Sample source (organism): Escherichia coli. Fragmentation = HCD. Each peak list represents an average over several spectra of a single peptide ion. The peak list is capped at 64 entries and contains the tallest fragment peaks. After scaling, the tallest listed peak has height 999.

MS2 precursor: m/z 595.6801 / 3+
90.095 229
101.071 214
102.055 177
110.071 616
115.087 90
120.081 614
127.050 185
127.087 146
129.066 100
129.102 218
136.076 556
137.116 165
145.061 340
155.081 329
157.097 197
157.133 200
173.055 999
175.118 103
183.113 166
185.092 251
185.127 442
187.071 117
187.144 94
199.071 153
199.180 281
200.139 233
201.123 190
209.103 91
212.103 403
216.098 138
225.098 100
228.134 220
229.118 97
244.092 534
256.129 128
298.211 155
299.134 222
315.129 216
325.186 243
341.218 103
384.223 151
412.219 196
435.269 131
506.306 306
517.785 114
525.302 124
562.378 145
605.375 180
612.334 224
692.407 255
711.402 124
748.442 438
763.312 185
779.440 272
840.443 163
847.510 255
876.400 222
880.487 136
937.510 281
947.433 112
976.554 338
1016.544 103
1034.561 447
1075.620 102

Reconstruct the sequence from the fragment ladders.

Neutral mass 1784.018 Da (precursor m/z 595.6801, 3+).

y series (read from the C-terminus; start 19.018, water plus a proton):
y1 185.127: +166.109 = R(+10.01)
y2 298.211: +113.084 = L/I
y3 435.269: +137.058 = H
y4 506.306: +71.037 = A
y5 605.375: +99.069 = V
y6 692.407: +87.032 = S
y7 779.440: +87.033 = S
y8 880.487: +101.047 = T
y9 937.510: +57.023 = G
y10 1034.561: +97.051 = P
The gap from the last y ion to the whole peptide (MH+) is 750.46, which corresponds to a stretch of undetermined residues

The b-ion series, read from the N-terminus, with a start of 1.007 (one proton):
b2 185.092: +184.085 = a gap that fits P + S (order open)
b3 299.134: +114.042 = N
b4 412.219: +113.085 = L/I
b5 525.302: +113.083 = L/I

Across the two ladders, b 525.302 to the complement of y 1034.561: 226.17 = a mass that would fit L/I + L/I

Partial sequence: [gap 184.085]NLL[gap 226.17]PGTSSVAHLR(+10.01). L stands for leucine or isoleucine, which have the same mass.

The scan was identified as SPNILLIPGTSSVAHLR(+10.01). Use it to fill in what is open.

- SP: calculated 184.085, observed 184.085
- LI: calculated 226.168, observed 226.17
Calculated mass 1784.018 Da; observed 1784.018 Da.

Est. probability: 99%
Marked peaks: 185.127 is y1 +R(+10.01); 298.211 is y2 +L; 435.269 is y3 +H; 506.306 is y4 +A; 605.375 is y5 +V; 692.407 is y6 +S; 779.440 is y7 +S; 880.487 is y8 +T; 937.510 is y9 +G; 1034.561 is y10 +P; 517.785 is y10++; 185.092 is b2 +SP; 299.134 is b3 +N; 412.219 is b4 +I; 525.302 is b5 +L; 1016.544 is y10-H2O; 1075.620 is b11-H2O; 157.097 is a2; 384.223 is a4; 256.129 is int(PGT); 325.186 is int(PNI); 341.218 is int(NIL); 110.071 is imm(H)